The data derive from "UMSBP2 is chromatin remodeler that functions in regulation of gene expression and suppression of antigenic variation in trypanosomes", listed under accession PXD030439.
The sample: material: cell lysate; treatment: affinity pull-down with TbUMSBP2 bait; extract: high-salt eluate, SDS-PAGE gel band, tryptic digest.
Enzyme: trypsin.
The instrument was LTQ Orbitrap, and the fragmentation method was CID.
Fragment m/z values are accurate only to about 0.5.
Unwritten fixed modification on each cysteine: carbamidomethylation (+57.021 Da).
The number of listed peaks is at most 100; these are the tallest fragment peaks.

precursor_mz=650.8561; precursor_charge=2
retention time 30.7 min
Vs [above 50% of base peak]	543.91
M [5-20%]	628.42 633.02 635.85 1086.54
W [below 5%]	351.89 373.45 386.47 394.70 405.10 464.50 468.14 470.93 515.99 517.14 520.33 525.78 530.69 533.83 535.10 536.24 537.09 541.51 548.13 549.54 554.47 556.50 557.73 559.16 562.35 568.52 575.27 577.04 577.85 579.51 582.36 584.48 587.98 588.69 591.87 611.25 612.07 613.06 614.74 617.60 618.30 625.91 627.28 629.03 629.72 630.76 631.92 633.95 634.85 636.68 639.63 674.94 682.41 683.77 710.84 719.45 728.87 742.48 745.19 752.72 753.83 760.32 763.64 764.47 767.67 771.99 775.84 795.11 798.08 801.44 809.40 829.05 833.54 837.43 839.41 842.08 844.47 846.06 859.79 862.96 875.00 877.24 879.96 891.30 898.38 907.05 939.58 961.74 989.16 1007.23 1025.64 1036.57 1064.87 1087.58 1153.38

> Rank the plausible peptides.
1) TLPGVTVLDEKE (prob. 95%)

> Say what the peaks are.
[(520.33, "y4+"), (833.54, "y7+"), (1086.54, "y10+"), (543.91, "y10++"), (1025.64, "b10+"), (1087.58, "y10+ 13C")]

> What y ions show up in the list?
y4, y7 and y10.

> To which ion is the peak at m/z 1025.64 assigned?
The peak at m/z 1025.64 is assigned to b10+, which represents the first 10 residues (TLPGVTVLDE), charge 1+.